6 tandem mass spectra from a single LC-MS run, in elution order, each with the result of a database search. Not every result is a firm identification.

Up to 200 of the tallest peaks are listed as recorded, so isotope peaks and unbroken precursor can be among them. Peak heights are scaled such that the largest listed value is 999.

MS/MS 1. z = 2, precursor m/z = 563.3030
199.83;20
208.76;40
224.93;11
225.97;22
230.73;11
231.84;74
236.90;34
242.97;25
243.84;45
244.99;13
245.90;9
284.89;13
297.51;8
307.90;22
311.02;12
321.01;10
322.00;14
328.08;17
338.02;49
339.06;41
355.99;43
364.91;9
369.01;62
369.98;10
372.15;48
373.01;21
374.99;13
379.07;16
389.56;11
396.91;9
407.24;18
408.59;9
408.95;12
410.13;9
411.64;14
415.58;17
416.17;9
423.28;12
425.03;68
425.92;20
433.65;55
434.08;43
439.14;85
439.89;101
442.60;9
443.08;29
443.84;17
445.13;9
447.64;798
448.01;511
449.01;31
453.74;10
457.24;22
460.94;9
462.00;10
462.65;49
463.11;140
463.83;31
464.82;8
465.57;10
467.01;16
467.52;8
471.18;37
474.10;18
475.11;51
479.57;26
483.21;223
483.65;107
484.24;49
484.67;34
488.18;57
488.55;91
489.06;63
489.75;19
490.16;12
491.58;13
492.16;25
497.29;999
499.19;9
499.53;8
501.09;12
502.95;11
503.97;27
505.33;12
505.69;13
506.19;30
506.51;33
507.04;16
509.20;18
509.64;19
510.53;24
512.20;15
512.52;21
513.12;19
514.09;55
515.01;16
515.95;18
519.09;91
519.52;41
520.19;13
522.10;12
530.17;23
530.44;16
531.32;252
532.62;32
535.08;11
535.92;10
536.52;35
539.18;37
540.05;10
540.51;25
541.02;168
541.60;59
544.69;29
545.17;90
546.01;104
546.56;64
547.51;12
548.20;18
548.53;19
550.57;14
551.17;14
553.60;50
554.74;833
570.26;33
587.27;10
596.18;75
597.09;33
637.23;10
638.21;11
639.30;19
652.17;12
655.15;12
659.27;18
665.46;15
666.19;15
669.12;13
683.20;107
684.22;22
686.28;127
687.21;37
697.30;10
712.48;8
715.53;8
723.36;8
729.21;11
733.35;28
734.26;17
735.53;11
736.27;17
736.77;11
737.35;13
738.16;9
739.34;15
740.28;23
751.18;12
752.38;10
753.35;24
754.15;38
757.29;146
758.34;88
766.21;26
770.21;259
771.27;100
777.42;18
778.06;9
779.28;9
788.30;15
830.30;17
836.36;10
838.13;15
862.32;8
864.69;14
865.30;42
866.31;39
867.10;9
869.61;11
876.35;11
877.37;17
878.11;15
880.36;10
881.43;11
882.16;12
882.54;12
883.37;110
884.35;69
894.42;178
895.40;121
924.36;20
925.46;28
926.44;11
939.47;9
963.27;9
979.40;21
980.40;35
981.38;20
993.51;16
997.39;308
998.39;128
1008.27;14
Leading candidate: KNISSGVAHVN, 99%
Assigned peaks: b2-NH3 225.97 | b2 242.97 | b3-H2O 338.02 | y3 369.01 | y3 13C 369.98 | b4 443.08 | b9^2 447.64 | b10^2 497.29 | b5 530.17 | y5 539.18 | y5 13C 540.05 | precursor-H2O^2 554.74 | b6-NH3 570.26 | y6 596.18 | y6 13C 597.09 | y7 683.20 | y7 13C 684.22 | b7 686.28 | b7 13C 687.21 | b8-NH3 740.28 | b8 757.29 | b8 13C 758.34 | y8 770.21 | y8 13C 771.27 | y9-H2O 865.30 | y9 883.37 | y9 13C 884.35 | b9 894.42 | b9 13C 895.40 | y10-H2O 979.40 | y10-NH3 980.40 | y10-NH3 13C 981.38 | y10 997.39 | y10 13C 998.39

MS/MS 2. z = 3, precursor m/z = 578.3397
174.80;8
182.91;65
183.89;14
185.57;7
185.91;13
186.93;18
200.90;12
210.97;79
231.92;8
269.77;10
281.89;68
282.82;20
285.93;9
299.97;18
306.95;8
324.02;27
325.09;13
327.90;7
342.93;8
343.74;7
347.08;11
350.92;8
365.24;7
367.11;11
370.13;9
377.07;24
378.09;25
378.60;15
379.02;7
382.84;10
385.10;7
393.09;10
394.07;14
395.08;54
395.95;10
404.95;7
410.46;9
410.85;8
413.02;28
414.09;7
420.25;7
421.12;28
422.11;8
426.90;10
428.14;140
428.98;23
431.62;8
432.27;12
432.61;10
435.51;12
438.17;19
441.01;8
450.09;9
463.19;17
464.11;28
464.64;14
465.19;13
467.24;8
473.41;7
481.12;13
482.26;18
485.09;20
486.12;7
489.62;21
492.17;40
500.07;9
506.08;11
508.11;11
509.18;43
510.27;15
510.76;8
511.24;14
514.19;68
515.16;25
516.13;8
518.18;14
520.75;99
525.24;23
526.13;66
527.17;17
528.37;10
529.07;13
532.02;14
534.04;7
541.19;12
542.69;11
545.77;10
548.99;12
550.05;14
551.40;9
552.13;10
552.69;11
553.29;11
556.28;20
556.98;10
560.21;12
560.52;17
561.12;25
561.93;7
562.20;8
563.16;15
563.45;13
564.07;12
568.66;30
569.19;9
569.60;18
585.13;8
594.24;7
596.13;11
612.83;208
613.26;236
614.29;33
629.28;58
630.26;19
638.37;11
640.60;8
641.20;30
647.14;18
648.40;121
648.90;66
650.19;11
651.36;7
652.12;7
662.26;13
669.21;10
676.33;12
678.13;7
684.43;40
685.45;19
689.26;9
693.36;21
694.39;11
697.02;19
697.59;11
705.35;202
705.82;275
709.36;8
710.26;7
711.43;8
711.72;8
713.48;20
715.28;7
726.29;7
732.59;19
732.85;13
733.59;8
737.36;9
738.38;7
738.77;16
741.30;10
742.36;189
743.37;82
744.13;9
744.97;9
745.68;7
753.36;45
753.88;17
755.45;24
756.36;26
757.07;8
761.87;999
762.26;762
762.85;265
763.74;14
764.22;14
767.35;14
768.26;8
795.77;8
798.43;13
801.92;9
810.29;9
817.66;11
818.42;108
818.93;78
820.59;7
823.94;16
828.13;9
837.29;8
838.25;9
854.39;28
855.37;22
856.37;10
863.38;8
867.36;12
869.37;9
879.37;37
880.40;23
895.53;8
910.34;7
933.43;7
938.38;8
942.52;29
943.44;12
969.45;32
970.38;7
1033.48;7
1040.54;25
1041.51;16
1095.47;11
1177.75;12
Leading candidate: PILNAAIADVAAGKPVGR, 90%
Assigned peaks: b2 210.97 | y8^2 378.09 | b4-NH3 421.12 | b4-NH3 13C 422.11 | y4 428.14 | y4 13C 428.98 | b10^2 489.62 | b5-NH3 492.17 | b5 509.18 | b5 13C 510.27 | y11^2 520.75 | b11^2 525.24 | y5 556.28 | y13^2 612.83 | y6 613.26 | y6 13C 614.29 | y14^2 648.40 | y7 684.43 | y7 13C 685.45 | b7 693.36 | b7 13C 694.39 | y15^2 705.82 | b16-H2O^2 742.36 | y8 755.45 | y16^2 761.87 | y17^2 818.42 | y9 854.39 | b9 879.37 | b9 13C 880.40 | y10 969.45 | y10 13C 970.38 | y11 1040.54 | y11 13C 1041.51

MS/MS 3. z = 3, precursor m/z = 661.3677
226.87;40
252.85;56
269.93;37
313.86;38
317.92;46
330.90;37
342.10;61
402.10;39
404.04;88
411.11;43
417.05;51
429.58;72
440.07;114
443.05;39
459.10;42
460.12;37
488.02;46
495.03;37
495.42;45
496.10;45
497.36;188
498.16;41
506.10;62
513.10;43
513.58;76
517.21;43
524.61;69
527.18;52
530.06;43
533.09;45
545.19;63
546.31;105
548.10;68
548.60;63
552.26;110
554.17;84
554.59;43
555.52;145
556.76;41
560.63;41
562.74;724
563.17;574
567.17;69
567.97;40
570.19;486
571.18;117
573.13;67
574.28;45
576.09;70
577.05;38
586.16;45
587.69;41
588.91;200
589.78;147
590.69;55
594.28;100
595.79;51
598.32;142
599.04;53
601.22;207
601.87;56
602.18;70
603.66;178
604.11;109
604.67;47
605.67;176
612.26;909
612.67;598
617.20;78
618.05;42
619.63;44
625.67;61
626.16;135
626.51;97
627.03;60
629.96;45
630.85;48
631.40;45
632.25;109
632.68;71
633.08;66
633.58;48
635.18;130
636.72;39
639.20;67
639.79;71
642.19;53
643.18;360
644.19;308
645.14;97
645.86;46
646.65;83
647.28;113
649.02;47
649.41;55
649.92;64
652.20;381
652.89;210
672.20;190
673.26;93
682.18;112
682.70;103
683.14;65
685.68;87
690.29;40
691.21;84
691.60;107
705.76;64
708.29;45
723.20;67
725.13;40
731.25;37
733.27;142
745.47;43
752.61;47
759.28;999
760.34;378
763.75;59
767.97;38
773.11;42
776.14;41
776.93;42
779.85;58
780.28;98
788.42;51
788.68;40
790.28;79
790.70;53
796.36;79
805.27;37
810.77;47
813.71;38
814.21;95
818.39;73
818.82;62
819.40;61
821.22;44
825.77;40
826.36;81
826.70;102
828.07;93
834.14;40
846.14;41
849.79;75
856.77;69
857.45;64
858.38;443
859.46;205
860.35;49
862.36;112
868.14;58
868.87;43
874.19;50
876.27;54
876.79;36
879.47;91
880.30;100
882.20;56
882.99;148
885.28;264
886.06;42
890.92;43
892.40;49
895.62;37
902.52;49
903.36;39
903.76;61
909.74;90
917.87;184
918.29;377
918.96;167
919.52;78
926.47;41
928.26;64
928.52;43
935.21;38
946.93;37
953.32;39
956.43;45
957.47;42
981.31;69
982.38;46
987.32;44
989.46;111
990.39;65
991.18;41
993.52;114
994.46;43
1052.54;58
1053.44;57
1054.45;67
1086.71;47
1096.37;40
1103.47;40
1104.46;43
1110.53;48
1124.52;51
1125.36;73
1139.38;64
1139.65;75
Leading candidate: IRPQVADVNMVSAPIMIK, 99%
Assigned peaks: b9^2 497.36 | y10^2 552.26 | b10^2 562.74 | b5 594.28 | y5 601.22 | b11^2 612.26 | y6 672.20 | y6 13C 673.26 | b13^2 691.60 | y7 759.28 | y7 13C 760.34 | b7 780.28 | y8 858.38 | y8 13C 859.46 | b8-NH3 or b16^2 862.36 | b8 879.47 | b17^2 918.29 | y9 989.46 | y9 13C 990.39 | b9 993.52 | b9 13C 994.46 | y10 1103.47 | b10 1124.52

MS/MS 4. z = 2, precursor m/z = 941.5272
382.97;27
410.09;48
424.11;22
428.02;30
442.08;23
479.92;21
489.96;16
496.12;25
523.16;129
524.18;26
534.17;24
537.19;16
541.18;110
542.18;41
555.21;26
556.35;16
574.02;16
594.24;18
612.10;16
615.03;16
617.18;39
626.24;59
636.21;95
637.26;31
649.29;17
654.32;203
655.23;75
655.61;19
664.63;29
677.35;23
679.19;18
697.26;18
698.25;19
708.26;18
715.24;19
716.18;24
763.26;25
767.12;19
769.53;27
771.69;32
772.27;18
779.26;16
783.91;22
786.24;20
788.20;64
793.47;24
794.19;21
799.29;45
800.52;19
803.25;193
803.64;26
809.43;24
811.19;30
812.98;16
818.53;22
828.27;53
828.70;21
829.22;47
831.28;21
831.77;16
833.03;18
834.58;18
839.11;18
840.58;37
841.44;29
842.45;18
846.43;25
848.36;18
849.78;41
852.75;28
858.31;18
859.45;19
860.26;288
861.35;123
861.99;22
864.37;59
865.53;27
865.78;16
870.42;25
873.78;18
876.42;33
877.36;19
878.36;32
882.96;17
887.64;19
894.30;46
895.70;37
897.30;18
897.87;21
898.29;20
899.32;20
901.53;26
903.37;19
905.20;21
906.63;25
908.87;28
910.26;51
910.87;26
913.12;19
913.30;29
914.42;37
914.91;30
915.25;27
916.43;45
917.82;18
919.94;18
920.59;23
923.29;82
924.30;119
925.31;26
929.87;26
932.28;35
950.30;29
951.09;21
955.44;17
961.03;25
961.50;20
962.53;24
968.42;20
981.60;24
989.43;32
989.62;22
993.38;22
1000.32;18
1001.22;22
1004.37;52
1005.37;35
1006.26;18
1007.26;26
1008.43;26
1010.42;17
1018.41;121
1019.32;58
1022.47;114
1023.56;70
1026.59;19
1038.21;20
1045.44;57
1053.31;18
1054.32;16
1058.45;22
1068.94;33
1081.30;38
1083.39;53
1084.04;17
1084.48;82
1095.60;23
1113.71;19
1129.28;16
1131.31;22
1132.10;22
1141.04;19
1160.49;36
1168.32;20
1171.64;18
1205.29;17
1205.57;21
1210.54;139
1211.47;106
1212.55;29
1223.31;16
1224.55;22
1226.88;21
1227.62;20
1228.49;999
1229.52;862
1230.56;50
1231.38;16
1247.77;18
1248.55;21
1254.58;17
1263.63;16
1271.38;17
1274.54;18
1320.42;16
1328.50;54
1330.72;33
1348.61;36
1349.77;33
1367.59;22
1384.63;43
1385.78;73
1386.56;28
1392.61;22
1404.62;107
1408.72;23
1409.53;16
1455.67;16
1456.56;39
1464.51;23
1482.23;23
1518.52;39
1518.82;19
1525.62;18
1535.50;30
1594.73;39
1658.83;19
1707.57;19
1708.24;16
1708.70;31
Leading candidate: IIISAGVPLGTPGATN[Deamidated]MIR, 95%
Assigned peaks: y4 534.17 | b6 555.21 | y5-H2O 617.18 | b7-H2O 636.21 | b7-H2O 13C 637.26 | b7 654.32 | b7 13C 655.23 | y7 763.26 | b9-H2O 846.43 | y8 860.26 | y8 13C 861.35 | b9 864.37 | b9 13C 865.53 | y10 1018.41 | y10 13C 1019.32 | b11 1022.47 | b11 13C 1023.56 | y12-H2O 1210.54 | y12 1228.49 | y12 13C 1229.52 | b15-H2O 1330.72 | b15 1348.61 | b15 13C 1349.77 | y14-NH3 1367.59 | y14 1384.63 | b17 1594.73

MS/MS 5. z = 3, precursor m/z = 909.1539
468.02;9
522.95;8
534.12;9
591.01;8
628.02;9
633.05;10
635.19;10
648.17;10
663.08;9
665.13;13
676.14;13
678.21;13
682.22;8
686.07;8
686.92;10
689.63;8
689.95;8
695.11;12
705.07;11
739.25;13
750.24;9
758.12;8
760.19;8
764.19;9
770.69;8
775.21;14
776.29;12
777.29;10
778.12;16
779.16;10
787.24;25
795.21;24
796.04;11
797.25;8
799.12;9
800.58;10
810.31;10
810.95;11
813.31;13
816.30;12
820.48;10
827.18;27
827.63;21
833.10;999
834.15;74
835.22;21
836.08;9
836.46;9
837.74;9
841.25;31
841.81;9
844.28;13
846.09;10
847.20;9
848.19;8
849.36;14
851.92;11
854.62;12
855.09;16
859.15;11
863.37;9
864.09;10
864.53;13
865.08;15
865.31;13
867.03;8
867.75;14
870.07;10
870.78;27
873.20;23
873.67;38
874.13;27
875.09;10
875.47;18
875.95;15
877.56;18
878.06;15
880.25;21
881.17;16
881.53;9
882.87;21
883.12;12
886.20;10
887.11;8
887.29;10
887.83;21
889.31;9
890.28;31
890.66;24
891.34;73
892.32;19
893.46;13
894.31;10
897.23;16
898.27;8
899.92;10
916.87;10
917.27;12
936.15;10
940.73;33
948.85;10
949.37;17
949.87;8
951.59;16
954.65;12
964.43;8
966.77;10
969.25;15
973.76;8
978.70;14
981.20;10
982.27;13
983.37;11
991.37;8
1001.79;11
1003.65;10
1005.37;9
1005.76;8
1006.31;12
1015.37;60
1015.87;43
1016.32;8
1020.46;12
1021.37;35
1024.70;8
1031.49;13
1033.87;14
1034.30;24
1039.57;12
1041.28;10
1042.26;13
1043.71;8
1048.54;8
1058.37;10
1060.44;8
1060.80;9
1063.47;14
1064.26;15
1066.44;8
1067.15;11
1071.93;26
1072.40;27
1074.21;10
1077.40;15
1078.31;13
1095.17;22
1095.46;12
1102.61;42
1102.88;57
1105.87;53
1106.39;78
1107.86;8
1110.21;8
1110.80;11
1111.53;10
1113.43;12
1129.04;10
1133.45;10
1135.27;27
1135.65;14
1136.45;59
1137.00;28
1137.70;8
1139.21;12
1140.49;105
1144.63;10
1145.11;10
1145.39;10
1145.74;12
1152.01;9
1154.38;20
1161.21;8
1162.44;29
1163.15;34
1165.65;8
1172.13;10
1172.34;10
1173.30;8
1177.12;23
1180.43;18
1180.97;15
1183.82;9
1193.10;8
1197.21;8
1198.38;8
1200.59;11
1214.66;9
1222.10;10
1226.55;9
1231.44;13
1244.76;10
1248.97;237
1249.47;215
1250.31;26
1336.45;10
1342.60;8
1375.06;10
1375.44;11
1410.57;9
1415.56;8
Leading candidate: NLPQELQQAILVEMARPDGYAVLR with an M+1 precursor, 50%
Assigned peaks: y22^3 833.10 | y8 890.66 | y19^2 1072.40 | y22^2 1249.47

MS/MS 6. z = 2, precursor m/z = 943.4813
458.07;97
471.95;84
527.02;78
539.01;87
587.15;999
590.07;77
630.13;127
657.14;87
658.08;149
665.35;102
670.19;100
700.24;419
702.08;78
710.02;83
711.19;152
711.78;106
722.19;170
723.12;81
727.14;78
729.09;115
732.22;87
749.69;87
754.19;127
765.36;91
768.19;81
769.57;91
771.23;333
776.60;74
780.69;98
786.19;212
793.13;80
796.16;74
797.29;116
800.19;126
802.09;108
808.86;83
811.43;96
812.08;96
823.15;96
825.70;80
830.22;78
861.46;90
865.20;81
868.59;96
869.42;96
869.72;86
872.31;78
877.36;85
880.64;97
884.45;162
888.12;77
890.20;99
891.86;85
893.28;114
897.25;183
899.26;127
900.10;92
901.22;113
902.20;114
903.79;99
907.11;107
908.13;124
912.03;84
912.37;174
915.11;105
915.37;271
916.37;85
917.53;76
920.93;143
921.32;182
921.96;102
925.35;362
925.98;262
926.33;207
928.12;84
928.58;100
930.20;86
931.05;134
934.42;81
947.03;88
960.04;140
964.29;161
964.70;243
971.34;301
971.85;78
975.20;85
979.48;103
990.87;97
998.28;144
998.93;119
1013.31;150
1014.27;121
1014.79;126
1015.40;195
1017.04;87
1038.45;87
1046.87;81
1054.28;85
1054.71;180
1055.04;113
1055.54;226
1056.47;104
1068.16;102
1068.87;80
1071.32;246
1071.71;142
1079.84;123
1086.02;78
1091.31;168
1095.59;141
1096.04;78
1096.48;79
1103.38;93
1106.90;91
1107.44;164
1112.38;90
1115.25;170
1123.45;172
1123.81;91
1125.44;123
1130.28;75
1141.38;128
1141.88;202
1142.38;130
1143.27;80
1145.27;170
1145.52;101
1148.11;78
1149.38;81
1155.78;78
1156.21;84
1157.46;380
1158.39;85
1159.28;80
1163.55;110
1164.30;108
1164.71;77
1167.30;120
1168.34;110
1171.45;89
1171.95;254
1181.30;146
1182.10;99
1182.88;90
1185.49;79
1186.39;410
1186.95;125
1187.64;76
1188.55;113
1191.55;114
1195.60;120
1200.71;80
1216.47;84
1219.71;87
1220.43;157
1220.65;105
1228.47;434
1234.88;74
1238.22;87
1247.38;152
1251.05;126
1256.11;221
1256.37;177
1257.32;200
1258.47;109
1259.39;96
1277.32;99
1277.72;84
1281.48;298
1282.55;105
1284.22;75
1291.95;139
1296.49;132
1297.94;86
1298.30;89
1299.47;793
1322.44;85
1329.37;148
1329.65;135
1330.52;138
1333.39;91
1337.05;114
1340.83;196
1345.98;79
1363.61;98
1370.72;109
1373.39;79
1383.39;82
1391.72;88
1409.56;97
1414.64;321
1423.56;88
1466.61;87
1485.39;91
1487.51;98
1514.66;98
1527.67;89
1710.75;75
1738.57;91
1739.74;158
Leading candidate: GN[Deamidated]WLWAWSLAIPAGSQK, 95%
Assigned peaks: y6 587.15 | a5 630.13 | b5 658.08 | y7 700.24 | b6-H2O 711.19 | b6 729.09 | y8 771.23 | y9 884.45 | b7-H2O 897.25 | precursor-H2O^2 934.42 | y10 971.34 | y11 1157.46 | y11 13C 1158.39 | b10 1186.39 | y12 1228.47 | b11-H2O 1281.48 | b11-H2O 13C 1282.55 | b11 1299.47 | y13 1414.64 | y14 1527.67 | b16 1739.74

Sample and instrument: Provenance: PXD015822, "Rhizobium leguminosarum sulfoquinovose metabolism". The sample under study is from Rhizobium cf. leguminosarum. The study examines how Rhizobium leguminosarum metabolises sulfoquinovose by comparing whole-cell proteomes of cultures grown with and without sulfoquinovose. Five biological replicates per growth condition were analysed by label-free quantification. Experimental condition: material: whole cell lysate; treatment: sulfoquinovose. Proteins were digested with trypsin. Instrument: LTQ Orbitrap Elite (fragmentation by CID). Fragment masses are of low resolution, good to about 0.5 m/z.